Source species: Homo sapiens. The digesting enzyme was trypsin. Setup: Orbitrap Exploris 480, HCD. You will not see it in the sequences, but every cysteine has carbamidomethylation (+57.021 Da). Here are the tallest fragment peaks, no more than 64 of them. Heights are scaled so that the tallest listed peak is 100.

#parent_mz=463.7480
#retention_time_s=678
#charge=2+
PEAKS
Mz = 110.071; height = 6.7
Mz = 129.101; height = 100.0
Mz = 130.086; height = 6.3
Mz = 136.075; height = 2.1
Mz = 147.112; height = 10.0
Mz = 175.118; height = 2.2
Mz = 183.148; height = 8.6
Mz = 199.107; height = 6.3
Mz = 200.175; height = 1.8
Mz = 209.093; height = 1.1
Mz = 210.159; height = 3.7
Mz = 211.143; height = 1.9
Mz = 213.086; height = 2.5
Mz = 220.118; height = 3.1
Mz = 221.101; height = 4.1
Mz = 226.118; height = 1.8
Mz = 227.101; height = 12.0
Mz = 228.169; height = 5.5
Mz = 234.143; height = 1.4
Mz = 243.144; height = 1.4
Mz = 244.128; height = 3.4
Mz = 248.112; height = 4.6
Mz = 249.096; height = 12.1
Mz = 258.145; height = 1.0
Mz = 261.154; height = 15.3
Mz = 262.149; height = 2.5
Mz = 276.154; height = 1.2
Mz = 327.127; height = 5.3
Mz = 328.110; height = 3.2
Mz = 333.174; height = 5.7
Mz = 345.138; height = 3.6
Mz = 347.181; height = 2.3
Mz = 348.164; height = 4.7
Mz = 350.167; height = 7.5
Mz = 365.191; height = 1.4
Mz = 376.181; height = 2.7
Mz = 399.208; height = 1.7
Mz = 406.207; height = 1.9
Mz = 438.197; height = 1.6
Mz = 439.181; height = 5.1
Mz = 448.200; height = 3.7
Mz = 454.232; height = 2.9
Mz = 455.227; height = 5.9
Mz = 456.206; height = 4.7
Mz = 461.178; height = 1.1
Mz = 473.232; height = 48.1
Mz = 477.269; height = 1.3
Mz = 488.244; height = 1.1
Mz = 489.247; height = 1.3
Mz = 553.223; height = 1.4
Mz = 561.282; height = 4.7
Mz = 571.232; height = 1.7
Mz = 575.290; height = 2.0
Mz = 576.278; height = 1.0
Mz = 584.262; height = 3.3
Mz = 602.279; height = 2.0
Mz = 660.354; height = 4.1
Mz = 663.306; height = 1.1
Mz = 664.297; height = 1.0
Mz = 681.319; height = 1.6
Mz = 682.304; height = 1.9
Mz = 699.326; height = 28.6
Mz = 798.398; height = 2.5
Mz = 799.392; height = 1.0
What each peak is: 147.112 [y1 +K]; 261.154 [y2 +N]; 376.181 [y3 +D]; 473.232 [y4 +P]; 602.279 [y5 +E]; 699.326 [y6 +P]; 350.167 [y6²⁺]; 798.398 [y7 +V]; 228.169 [b2 +KV]; 129.101 [y1-H2O]; 130.086 [y1-NH3]; 243.144 [y2-H2O]; 244.128 [y2-NH3]; 455.227 [y4-H2O]; 456.206 [y4-NH3]; 584.262 [y5-H2O]; 681.319 [y6-H2O]; 682.304 [y6-NH3]; 210.159 [b2-H2O]; 211.143 [b2-NH3]; 200.175 [a2]; 327.127 [internal PDN]; 439.181 [internal PEPD]; 553.223 [internal PEPDN]
What it could be:
#1 KVPEPDNK, secure, 99%
Calculated mass: 925.4869 Da | Intensity explained: 68% | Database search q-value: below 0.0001 | Organism: Homo sapiens | Measured neutral mass: 925.481 Da